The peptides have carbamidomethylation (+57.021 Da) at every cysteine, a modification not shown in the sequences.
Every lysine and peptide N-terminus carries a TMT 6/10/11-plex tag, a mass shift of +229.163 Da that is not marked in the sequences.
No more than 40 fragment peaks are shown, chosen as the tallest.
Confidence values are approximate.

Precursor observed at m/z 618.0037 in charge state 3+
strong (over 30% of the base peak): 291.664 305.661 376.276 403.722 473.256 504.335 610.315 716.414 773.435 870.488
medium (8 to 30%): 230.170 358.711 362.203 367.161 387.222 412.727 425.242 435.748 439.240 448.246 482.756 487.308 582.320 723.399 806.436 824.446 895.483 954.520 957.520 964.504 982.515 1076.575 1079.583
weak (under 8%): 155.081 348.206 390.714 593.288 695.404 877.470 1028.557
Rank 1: ENHLTASPGPDQK
Match confidence: confident, 99%
Mods: only the fixed ones | Formula: C74[13C]8H132N20[15N]2O26 | Calculated monoisotopic mass: 1850.9892 Da | Mass error: +0.0 ppm | Intensity explained: 90% | Taxon: Mus musculus | Neutral mass: 1850.989 Da | Order not shown by the fragments: E1-N2, P10-D11
Fragment assignments: 155.081: internal PG, 230.170: whole tag, 305.661: b3(2+), 358.711: y4(2+), 362.203: b4(2+), 367.161: internal PGPD, 376.276: y1, 387.222: y5(2+), 403.722: b5-H2O(2+), 412.727: b5(2+), 435.748: y6(2+), 439.240: b6-H2O(2+), 448.246: b6(2+), 473.256: b2, 482.756: b7-H2O(2+), 487.308: y2-NH3, 504.335: y2, 582.320: a3, 593.288: b3-NH3, 610.315: b3, 695.404: a4, 716.414: y4, 723.399: b4, 773.435: y5, 806.436: b5-H2O, 824.446: b5, 870.488: y6, 877.470: b6-H2O, 895.483: b6, 954.520: a7, 957.520: y7, 964.504: b7-H2O, 982.515: b7, 1028.557: y8

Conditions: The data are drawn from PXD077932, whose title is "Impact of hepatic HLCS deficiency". This one is from Mus musculus. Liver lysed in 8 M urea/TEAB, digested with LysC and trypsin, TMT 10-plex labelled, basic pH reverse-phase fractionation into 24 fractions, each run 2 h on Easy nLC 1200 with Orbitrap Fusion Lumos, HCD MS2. Experimental condition: run type: fraction series; material: liver; genotype: Hlcs floxed; time: 24 h fasted; tmt mix: eGFP-injected control and iCre-injected Hlcs liver knockout; fraction: 18. The digesting enzyme was trypsin. Acquired on Orbitrap Fusion Lumos with HCD.